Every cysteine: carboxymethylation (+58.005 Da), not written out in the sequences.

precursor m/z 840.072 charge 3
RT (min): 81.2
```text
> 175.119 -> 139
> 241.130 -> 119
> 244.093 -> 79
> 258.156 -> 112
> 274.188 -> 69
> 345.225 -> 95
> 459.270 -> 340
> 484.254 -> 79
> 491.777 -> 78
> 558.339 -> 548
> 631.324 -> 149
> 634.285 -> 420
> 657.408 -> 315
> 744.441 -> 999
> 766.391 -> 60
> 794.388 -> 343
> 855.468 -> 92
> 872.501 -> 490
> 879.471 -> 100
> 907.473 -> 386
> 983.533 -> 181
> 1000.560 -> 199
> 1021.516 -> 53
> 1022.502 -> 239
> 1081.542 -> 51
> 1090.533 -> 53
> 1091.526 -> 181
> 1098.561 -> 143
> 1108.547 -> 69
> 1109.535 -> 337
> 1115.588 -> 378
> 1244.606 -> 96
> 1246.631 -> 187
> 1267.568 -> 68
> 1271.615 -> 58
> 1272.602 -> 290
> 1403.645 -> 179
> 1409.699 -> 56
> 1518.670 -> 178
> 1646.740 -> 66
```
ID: TRPEFYLN[Deamidated]SYMDQQSVVNAVR, 0.95
Monoisotopic mass: 2517.1958 Da; Intensity explained: 90%; Bond coverage: 18 of 20
Labelled peaks: {"744.441": "y7+", "558.339": "y5+", "872.501": "y8+", "907.473": "b7+", "1115.588": "y10+", "794.388": "b6+", "459.270": "y4+", "1109.535": "b9+", "657.408": "y6+", "1272.602": "b10+", "1022.502": "b8+", "1000.560": "y9+", "1246.631": "y11+", "1091.526": "b9-H2O+", "983.533": "y9-NH3+", "1403.645": "b11+", "1518.670": "b12+", "631.324": "b5+", "1098.561": "y10-NH3+", "175.119": "y1+", "241.130": "b2-NH3+", "258.156": "b2+", "1244.606": "a10+", "345.225": "y3+", "855.468": "y8-NH3+", "484.254": "b4+", "244.093": "int(DQ)", "491.777": "y9-H2O++", "274.188": "y2+", "1646.740": "b13+", "766.391": "a6+", "1409.699": "y12+", "1081.542": "a9+"}

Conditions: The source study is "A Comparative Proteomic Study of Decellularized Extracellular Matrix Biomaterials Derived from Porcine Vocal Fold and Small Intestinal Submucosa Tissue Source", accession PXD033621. Sample species: Sus scrofa. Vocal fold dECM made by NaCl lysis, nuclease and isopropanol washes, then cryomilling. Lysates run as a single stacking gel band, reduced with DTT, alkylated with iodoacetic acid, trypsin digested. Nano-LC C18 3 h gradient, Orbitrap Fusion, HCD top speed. Sample details: material: vocal fold; treatment: decellularized. Enzyme used for proteolysis: trypsin. Instrument | Orbitrap Fusion.